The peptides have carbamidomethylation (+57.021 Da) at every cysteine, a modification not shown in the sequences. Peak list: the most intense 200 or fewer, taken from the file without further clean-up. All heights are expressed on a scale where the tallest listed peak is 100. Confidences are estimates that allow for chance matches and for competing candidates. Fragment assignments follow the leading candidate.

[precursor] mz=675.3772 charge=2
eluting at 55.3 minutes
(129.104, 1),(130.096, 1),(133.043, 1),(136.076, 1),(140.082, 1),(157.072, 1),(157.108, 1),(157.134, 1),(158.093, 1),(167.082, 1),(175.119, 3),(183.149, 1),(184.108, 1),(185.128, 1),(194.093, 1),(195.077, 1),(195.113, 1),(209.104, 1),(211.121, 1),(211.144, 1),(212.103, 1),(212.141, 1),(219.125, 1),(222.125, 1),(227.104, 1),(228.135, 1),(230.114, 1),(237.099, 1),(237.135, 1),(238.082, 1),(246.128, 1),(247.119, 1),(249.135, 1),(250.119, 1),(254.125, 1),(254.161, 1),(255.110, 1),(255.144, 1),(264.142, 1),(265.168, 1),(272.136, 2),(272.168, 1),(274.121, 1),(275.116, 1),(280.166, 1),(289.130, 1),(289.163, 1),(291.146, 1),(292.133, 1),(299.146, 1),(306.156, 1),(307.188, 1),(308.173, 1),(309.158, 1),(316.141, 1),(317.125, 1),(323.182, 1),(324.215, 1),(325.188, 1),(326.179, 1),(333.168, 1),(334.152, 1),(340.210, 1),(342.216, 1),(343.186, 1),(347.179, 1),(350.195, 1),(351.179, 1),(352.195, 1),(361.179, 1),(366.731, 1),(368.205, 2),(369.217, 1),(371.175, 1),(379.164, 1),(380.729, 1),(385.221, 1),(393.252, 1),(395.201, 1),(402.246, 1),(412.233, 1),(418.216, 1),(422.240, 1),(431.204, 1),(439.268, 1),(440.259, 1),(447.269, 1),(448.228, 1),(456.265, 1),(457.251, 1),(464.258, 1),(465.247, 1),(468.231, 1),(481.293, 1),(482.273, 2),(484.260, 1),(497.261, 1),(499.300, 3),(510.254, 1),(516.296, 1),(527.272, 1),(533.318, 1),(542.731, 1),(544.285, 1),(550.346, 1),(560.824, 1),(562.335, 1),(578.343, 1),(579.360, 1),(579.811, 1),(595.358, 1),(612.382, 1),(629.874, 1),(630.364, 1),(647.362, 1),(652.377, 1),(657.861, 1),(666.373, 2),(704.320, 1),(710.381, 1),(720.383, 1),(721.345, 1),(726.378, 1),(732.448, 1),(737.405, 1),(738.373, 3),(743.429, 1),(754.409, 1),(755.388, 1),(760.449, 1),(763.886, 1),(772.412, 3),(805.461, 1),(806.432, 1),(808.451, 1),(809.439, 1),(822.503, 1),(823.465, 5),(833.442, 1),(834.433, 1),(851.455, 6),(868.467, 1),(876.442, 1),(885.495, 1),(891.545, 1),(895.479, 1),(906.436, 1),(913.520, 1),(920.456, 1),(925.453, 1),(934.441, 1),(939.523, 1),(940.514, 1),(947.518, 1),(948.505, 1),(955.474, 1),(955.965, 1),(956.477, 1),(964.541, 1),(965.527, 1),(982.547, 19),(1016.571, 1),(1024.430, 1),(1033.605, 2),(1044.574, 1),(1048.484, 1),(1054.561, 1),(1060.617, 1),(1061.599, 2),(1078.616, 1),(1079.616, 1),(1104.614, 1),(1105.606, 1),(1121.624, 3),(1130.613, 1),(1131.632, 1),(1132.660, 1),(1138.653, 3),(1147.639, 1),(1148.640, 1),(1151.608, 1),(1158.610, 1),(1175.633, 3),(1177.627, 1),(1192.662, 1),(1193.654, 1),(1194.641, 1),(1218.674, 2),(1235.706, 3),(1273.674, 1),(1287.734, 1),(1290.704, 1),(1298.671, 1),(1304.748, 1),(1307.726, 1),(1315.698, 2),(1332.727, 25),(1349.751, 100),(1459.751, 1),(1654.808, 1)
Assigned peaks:
m/z 133.043: C(cam) immonium
m/z 157.108: y1-H2O
m/z 158.093: y1-NH3
m/z 175.119: y1
m/z 184.108: a2
m/z 194.093: b2-H2O
m/z 195.077: b2-NH3
m/z 212.103: b2
m/z 272.136: y2-NH3
m/z 289.163: y2
m/z 325.188: int PIN
m/z 340.210: a3
m/z 350.195: b3-H2O
m/z 351.179: b3-NH3
m/z 361.179: b6-NH3^2+
m/z 368.205: b3
m/z 371.175: int PIC
m/z 385.221: y3-NH3
m/z 402.246: y3
m/z 448.228: b4-NH3
m/z 482.273: y4-NH3
m/z 484.260: int PICI
m/z 499.300: y4
m/z 550.346: a5
m/z 578.343: b5
m/z 579.811: b10-NH3^2+
m/z 595.358: y5-NH3
m/z 612.382: y5
m/z 666.373: prec-H2O^2+
m/z 710.381: a6
m/z 721.345: b6-NH3
m/z 738.373: b6
m/z 755.388: y6-NH3
m/z 772.412: y6
m/z 823.465: a7
m/z 833.442: b7-H2O
m/z 834.433: b7-NH3
m/z 851.455: b7
m/z 868.467: y7-NH3
m/z 885.495: y7
m/z 948.505: b8
m/z 965.527: y8-NH3
m/z 982.547: y8
m/z 1033.605: a9
m/z 1044.574: b9-NH3
m/z 1061.599: b9
m/z 1121.624: y9-NH3
m/z 1138.653: y9
m/z 1147.639: a10
m/z 1148.640: a10 isotope
m/z 1158.610: b10-NH3
m/z 1175.633: b10
m/z 1218.674: y10-NH3
m/z 1235.706: y10
m/z 1349.751: prec
Top hit: NPRPICIPINR
Match probability: 99%
Mods: only the fixed ones
Bond coverage: 10 of 10
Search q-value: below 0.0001
Observed mass: 1348.740 Da
Residues whose order the peaks leave open: none

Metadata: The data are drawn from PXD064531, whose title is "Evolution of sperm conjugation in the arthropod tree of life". The sample: organism: Cuerna striata; material: spermatostyles (pooled from several males); extract: SDS-PAGE gel slice, in-gel tryptic digest; fraction: gel slice 2. Proteins were subjected to digestion with trypsin. What were the spectra measured on? Orbitrap Fusion Lumos.